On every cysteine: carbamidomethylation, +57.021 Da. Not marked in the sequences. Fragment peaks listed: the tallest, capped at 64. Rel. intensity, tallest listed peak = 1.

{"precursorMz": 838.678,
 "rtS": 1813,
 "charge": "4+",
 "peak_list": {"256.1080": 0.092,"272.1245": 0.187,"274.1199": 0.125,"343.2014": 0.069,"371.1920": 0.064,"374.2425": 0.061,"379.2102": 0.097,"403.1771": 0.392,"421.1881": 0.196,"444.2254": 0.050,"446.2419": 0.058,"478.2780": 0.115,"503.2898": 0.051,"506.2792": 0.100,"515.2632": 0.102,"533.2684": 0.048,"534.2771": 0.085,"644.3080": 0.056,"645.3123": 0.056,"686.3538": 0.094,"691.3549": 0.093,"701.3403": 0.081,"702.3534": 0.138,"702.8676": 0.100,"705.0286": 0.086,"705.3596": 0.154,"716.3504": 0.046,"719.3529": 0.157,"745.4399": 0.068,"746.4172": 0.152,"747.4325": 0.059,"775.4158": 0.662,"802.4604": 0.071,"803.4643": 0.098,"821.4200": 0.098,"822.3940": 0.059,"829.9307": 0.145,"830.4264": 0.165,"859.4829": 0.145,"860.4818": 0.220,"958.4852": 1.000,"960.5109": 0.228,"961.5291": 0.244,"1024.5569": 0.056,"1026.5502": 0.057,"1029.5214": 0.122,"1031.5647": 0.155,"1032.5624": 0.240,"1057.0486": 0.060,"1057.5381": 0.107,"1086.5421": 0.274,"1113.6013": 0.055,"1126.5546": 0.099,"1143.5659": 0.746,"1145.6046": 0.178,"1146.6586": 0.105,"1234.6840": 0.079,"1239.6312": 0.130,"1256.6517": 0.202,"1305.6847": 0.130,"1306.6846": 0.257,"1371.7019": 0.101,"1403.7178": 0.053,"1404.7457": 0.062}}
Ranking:
1) LTSIGRGPDNDIPLEDTSVPASALHVTFDGTR | tentative, 60%
Neutral mass: 3350.683 Da
Peak identities: {"1371.70": "y13", "686.35": "y13²⁺", "829.93": "y16²⁺", "1057.05": "y20²⁺", "705.03": "y20³⁺", "343.20": "b7²⁺", "1126.55": "b11", "1239.63": "b12", "1256.65": "y12-H2O", "821.42": "y16-NH3²⁺", "705.36": "y20³⁺+i", "830.43": "y16²⁺+i"}
Probably co-isolated: WSFLGGAPDGSVEGVAK, charge 2, m/z 838.91; its peaks: b2 274.12, y4 374.24, b3 421.19, b7 719.35, y10 958.49, y11 1029.52, y12 1086.54, y13 1143.57, y15 1403.72

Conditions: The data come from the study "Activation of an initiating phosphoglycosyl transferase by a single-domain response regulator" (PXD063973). Species: Myxococcus xanthus DK 1622. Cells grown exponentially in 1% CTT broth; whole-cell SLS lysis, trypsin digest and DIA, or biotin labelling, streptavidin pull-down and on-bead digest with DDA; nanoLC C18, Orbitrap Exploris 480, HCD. The sample was digested using trypsin. How were the spectra acquired? On Orbitrap Exploris 480, using HCD.